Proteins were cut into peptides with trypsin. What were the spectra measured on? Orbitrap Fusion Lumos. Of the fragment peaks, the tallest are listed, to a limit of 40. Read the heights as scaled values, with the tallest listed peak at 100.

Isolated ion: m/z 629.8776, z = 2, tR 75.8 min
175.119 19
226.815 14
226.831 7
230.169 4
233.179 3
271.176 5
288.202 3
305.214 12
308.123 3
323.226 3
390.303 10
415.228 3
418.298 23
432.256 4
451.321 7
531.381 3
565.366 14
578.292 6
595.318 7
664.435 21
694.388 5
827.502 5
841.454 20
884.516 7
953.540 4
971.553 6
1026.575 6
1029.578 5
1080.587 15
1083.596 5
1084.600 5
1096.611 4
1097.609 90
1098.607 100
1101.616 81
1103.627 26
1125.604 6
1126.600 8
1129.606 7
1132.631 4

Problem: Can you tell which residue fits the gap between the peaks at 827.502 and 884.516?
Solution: The gap amounts to 57.014; the matching residue is glycine (G) at residue mass 57.021.

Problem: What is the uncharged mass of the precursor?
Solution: 1257.741 Da [(m/z − 1.00728) × 2].

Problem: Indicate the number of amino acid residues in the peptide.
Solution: Number of residues: 8.

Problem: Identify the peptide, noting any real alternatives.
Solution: (+304.21)-IFVYGSLR (0.99)

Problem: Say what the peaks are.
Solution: {"175.119": "y1", "271.176": "y2-NH3", "288.202": "y2", "305.214": "whole tag", "308.123": "int YGS", "390.303": "a1", "415.228": "y4-NH3", "418.298": "b1", "432.256": "y4", "565.366": "b2", "578.292": "y5-NH3", "595.318": "y5", "664.435": "b3", "694.388": "y6", "827.502": "b4", "841.454": "y7", "884.516": "b5", "953.540": "b6-H2O", "971.553": "b6"}

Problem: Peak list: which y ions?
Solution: y1, y2, y4, y5, y6 and y7.